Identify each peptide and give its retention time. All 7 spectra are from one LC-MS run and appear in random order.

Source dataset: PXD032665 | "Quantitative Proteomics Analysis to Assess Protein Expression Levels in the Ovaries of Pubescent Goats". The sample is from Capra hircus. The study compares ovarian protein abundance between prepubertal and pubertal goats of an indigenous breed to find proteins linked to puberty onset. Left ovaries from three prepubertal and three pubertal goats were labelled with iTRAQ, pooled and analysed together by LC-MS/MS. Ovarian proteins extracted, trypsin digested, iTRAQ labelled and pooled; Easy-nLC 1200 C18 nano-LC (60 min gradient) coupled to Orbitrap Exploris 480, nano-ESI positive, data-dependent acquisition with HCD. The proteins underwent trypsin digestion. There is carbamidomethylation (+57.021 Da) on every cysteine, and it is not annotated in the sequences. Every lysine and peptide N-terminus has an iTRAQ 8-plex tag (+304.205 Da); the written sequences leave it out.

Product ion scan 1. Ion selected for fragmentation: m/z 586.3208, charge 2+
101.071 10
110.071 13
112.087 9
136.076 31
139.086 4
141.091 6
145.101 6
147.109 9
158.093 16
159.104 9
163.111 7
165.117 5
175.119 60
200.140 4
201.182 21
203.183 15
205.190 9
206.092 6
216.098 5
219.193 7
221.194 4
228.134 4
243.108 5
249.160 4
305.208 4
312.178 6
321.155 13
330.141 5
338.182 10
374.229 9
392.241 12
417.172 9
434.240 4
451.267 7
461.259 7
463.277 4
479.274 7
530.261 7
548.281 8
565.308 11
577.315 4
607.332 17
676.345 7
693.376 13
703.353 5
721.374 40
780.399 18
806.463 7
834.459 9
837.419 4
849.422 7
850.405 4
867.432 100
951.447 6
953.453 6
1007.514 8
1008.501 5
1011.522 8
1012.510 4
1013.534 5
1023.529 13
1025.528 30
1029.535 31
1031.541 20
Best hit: SSQNLYR (confident, 99%)
Marked peaks:
175.119,y1 +R
338.182,y2 +Y
451.267,y3 +L
565.308,y4 +N
693.376,y5 +Q
780.399,y6 +S
392.241,b1 +S
479.274,b2 +S
607.332,b3 +Q
721.374,b4 +N
834.459,b5 +L
158.093,y1-NH3
321.155,y2-NH3
434.240,y3-NH3
548.281,y4-NH3
676.345,y5-NH3
461.259,b2-H2O
806.463,a5
577.315,precursor-H2O²⁺
330.141,internal-SQN
101.071,Q immonium
112.087,R-NH3 immonium
136.076,Y immonium
Retention time: 22.7 min

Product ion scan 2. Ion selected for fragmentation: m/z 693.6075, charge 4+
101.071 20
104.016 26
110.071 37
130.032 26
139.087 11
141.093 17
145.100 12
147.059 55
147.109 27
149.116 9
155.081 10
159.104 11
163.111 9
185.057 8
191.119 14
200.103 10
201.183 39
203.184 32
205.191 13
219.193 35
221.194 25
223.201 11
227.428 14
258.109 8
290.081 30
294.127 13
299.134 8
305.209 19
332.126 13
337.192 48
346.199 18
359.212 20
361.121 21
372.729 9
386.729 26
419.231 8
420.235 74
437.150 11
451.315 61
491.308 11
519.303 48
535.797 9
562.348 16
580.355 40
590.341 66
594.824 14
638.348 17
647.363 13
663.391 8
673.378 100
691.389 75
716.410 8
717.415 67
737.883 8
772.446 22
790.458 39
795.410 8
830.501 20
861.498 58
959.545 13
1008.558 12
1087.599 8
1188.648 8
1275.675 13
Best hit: DLATVAFCDAQSTQEIHEK (confident, 99%)
Marked peaks:
451.315,y1 +K
580.355,y2 +E
717.415,y3 +H
359.212,y3²⁺
830.501,y4 +I
959.545,y5 +E
1087.599,y6 +Q
1188.648,y7 +T
594.824,y7²⁺
1275.675,y8 +S
638.348,y8²⁺
737.883,y10²⁺ +AQ
795.410,y11²⁺ +D
420.235,b1 +D
562.348,y2-H2O
535.797,y6-NH3²⁺
101.071,Q immonium
110.071,H immonium
305.209,cleaved tag
Retention time: 39.8 min

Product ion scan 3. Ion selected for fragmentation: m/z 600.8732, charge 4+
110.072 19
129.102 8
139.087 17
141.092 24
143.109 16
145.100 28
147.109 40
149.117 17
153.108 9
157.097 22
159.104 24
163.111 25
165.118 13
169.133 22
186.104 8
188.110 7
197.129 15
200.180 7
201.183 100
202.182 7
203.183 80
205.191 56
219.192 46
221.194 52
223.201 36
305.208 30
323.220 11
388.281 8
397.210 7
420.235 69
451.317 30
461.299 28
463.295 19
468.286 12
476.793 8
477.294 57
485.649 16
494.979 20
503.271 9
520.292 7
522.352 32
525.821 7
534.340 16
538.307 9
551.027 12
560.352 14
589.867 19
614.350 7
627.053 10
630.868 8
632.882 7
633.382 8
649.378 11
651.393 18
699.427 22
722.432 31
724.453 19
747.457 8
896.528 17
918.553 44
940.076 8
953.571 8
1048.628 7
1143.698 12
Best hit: DTKPKPVAEAK (confident, 99%)
Marked peaks:
451.317,y1 +K
522.352,y2 +A
651.393,y3 +E
722.432,y4 +A
918.553,y6 +PV
724.453,y8²⁺ +PK
420.235,b1 +D
953.571,b3 +TK
477.294,b3²⁺
525.821,b4²⁺ +P
494.979,b5³⁺ +K
560.352,b7³⁺ +PV
940.076,b9²⁺ +AE
627.053,b9³⁺
633.382,y3-H2O
503.271,b2-H2O
468.286,b3-H2O²⁺
305.208,cleaved tag
Retention time: 25.3 min

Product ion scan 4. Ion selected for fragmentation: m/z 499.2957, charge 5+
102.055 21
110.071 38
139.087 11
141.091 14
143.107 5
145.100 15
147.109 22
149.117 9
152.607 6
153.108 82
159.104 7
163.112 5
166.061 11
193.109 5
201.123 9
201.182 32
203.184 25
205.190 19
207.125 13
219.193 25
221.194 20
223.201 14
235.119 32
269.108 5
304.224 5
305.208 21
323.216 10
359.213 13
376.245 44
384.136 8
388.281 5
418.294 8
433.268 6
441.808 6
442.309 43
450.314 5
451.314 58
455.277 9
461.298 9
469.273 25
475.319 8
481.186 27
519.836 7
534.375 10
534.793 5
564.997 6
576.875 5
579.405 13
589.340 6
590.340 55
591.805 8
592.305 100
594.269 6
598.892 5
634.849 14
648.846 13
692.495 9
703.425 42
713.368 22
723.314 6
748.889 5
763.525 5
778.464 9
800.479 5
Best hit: AVDIPHMDIEALKK (confident, 99%)
Marked peaks:
451.314,y1 +K
442.309,y2²⁺ +K
534.375,y4²⁺ +AL
598.892,y5²⁺ +E
778.464,y8²⁺ +MDI
564.997,y9³⁺ +H
376.245,b1 +A
475.319,b2 +V
590.340,b3 +D
703.425,b4 +I
800.479,b5 +P
469.273,b6²⁺ +H
534.793,b7²⁺ +M
592.305,b8²⁺ +D
648.846,b9²⁺ +I
713.368,b10²⁺ +E
748.889,b11²⁺ +A
207.125,internal-PH-CO
235.119,internal-PH
269.108,internal-HM
481.186,internal-PHMD
594.269,internal-PHMDI
723.314,internal-PHMDIE
102.055,E immonium
110.071,H immonium
Retention time: 44.9 min

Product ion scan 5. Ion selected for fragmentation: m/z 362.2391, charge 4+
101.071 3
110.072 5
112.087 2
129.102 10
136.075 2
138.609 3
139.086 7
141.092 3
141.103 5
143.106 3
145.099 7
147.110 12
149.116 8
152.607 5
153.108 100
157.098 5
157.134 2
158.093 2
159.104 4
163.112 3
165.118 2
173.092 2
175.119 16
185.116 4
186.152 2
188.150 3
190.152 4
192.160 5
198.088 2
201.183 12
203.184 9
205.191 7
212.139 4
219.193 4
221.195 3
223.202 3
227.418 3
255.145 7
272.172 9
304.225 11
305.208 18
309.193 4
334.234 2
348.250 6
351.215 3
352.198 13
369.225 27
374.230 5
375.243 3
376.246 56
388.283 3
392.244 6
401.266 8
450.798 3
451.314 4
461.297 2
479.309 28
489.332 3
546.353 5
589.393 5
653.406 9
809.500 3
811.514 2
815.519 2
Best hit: AIGVKPPR (confident, 99%)
Marked peaks:
175.119,y1 +R
272.172,y2 +P
369.225,y3 +P
185.116,y3²⁺
401.266,y4²⁺ +K
450.798,y5²⁺ +V
479.309,y6²⁺ +G
376.246,b1 +A
489.332,b2 +I
546.353,b3 +G
158.093,y1-NH3
255.145,y2-NH3
351.215,y3-H2O
352.198,y3-NH3
348.250,a1
589.393,internal-GVK
112.087,R-NH3 immonium
Retention time: 27.7 min

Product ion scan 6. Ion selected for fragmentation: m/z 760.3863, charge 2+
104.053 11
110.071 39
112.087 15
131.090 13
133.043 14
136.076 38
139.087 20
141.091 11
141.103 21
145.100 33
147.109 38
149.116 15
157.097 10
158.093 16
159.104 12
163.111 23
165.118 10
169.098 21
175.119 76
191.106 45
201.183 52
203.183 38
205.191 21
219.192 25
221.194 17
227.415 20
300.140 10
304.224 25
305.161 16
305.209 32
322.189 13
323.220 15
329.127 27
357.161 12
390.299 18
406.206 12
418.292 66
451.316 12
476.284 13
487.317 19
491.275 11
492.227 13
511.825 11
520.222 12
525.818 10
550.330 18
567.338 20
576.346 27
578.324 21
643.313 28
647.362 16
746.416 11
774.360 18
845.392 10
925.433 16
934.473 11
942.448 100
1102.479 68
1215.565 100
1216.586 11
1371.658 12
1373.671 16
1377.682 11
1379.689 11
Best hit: LCPAMGYTFR (confident, 99%)
Marked peaks:
175.119,y1 +R
322.189,y2 +F
643.313,y5 +GYT
774.360,y6 +M
845.392,y7 +A
942.448,y8 +P
1102.479,y9 +C
418.292,b1 +L
578.324,b2 +C
746.416,b4 +PA
934.473,b6 +MG
158.093,y1-NH3
305.161,y2-NH3
406.206,y3-NH3
925.433,y8-NH3
390.299,a1
550.330,a2
329.127,internal-CPA
357.161,internal-PAMG
520.222,internal-PAMGY
104.053,M immonium
112.087,R-NH3 immonium
133.043,C(cam) immonium
136.076,Y immonium
305.209,cleaved tag
Retention time: 44.6 min

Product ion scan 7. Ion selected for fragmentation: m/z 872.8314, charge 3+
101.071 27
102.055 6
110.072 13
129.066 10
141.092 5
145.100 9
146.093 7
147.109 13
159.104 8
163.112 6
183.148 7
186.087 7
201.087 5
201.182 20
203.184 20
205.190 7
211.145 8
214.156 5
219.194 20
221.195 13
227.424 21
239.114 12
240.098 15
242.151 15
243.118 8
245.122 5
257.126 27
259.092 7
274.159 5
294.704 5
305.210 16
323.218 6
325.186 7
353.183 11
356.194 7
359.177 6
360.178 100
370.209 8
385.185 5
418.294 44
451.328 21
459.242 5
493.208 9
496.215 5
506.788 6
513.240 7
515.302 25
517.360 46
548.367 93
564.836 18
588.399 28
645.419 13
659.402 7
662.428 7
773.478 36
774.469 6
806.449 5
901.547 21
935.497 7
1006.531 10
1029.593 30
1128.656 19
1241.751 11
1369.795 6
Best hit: LVAGQQQVLQQLAEEEPK (confident, 99%)
Marked peaks:
548.367,y2 +PK
806.449,y4 +EE
935.497,y5 +E
1006.531,y6 +A
418.294,b1 +L
517.360,b2 +V
588.399,b3 +A
645.419,b4 +G
773.478,b5 +Q
901.547,b6 +Q
1029.593,b7 +Q
1128.656,b8 +V
1241.751,b9 +L
1369.795,b10 +Q
659.402,y3-H2O
459.242,y5-H2O²⁺
370.209,internal-LQQ
101.071,Q immonium
102.055,E immonium
305.210,cleaved tag
Retention time: 52.0 min